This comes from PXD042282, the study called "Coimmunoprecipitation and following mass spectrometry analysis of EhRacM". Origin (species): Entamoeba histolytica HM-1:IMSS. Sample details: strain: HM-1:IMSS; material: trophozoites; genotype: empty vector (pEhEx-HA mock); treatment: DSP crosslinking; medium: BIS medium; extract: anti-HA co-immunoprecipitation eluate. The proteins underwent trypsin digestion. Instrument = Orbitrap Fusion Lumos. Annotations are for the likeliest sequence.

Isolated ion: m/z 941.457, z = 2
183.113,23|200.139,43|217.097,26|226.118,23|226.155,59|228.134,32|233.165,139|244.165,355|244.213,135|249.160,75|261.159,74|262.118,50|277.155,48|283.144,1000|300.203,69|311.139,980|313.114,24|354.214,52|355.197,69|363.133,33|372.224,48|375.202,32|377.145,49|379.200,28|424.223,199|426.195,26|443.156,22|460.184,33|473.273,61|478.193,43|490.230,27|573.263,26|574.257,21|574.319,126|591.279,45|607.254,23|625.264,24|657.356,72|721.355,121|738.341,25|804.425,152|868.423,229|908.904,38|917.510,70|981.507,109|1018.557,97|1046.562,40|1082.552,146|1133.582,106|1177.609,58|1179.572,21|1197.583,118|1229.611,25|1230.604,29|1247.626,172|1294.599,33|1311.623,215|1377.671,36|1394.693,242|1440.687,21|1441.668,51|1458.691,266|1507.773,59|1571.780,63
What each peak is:
244.165: y_2
372.224: y_3
473.273: y_4
574.319: y_5
721.355: y_6
868.423: y_7
981.507: y_8
1082.552: y_9
1197.583: y_10
1311.623: y_11
1458.691: y_12
1571.780: y_13
311.139: b_2
424.223: b_3
226.155: y_2-H2O
354.214: y_3-H2O
355.197: y_3-NH3
657.356: y_6-CH4SO
804.425: y_7-CH4SO
917.510: y_8-CH4SO
1018.557: y_9-CH4SO
1133.582: y_10-CH4SO
1179.572: y_10-H2O
1247.626: y_11-CH4SO
1294.599: y_11-NH3
1394.693: y_12-CH4SO
1440.687: y_12-H2O
1441.668: y_12-NH3
1507.773: y_13-CH4SO
283.144: a_2
226.118: int QP
233.165: int IF-CO
249.160: int YI-CO
261.159: int IF
262.118: int FN
277.155: int YI
375.202: int IFN
377.145: int FND
478.193: int FNDT
490.230: int IFND
ID: FYIFNDTLFM(ox)TTQPK
Assignment confidence: very high
Alternative assignments: -
Modifications: oxidation on M10; Chemical formula: C89H128N18O25S; Monoisotopic mass: 1880.9019 Da; Bonds covered: 12 of 14; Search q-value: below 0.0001; Species: Entamoeba histolytica